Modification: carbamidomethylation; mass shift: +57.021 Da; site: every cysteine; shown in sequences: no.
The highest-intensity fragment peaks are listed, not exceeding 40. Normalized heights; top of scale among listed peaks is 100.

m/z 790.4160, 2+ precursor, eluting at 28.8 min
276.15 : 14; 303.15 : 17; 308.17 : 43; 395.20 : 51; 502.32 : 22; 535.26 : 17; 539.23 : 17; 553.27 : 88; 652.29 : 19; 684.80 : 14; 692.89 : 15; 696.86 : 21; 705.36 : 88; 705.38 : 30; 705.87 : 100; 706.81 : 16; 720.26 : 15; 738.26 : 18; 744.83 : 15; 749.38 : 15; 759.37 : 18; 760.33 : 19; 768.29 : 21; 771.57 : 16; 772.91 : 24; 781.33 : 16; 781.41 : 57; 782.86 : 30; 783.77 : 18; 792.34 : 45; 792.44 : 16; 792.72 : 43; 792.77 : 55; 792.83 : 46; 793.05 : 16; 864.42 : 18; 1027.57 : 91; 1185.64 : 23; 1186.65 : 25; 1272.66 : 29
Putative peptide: AVHSGTPVTNNLLEK
Assignment confidence: secure
Elemental formula: C68H114N20O23 | Share of listed intensity explained: 54% | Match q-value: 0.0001 | Termini: one end was not made by the enzyme | Residues whose order the peaks leave open: A1-V2, G5-T6, P7-V8, T9-N11, E14-K15
Annotation: y13 2+ isotope (705.87), y9 (1027.57), b6 (553.27), y13 2+ (705.36), precursor-H2O 2+ (781.41), b4 (395.20), b3 (308.17), y12 (1272.66), y11 isotope (1186.65), y11 (1185.64), y4 (502.32), y13-NH3 2+ (696.86), b6-H2O (535.26), b8 (749.38), y2 (276.15)

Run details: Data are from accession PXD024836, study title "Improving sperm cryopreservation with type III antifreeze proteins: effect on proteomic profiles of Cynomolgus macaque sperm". Conditions of this sample: organism: Macaca fascicularis; material: sperm. Peptides were generated by digestion with trypsin. Analysis was carried out on timsTOF Pro.